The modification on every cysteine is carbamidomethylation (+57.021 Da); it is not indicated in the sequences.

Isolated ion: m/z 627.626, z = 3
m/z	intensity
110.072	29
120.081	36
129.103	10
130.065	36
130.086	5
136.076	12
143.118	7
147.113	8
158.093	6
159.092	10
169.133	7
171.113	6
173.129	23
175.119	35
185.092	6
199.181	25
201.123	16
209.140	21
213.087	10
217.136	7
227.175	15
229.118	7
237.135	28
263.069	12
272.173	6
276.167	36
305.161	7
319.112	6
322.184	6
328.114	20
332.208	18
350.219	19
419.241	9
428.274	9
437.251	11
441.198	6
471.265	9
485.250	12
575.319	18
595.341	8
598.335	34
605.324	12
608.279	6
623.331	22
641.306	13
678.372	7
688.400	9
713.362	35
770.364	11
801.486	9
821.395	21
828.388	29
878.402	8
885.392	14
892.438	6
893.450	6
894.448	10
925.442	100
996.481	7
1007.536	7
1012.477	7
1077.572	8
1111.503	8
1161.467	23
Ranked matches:
1) HVISWM[+15.9949]DAPDDLYFR (99%)
Chemical formula: C86H121N21O25S | Explained intensity: 66% | Stretches of unproven order: H1-V2
Fragment annotation: 175.119 = y1+; 322.184 = y2+; 485.250 = y3+; 598.335 = y4+; 713.362 = y5+; 828.388 = y6+; 925.442 = y7+; 996.481 = y8+; 1111.503 = y9+; 237.135 = b2+; 350.219 = b3+; 437.251 = b4+; 623.331 = b5+; 770.364 = b6+; 885.392 = b7+; 158.093 = y1-NH3+; 305.161 = y2-NH3+; 332.208 = b3-H2O+; 419.241 = b4-H2O+; 605.324 = b5-H2O+; 821.395 = b7-CH4SO+; 892.438 = b8-CH4SO+; 209.140 = a2+; 173.129 = int. IS-CO; 185.092 = int. PD-CO; 201.123 = int. IS; 213.087 = int. PD; 229.118 = int. DL; 263.069 = int. M[+15.9949]D; 328.114 = int. PDD; 441.198 = int. PDDL; 110.072 = immonium H; 120.081 = immonium F; 136.076 = immonium Y; 159.092 = immonium W

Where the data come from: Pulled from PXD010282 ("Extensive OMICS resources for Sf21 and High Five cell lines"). The study's record names Spodoptera frugiperda and Trichoplusia ni. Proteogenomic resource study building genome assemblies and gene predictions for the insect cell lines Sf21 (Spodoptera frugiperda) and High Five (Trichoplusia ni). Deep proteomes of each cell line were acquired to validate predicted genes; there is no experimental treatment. Sample conditions: strain: Sf21; material: cells; extract: tryptic peptides, high pH reversed-phase prefractionated; method: MaxQuant Andromeda peak list, HCD FTMS. Enzyme: trypsin. The software merged each recognised isotope cluster into one peak at charge 1.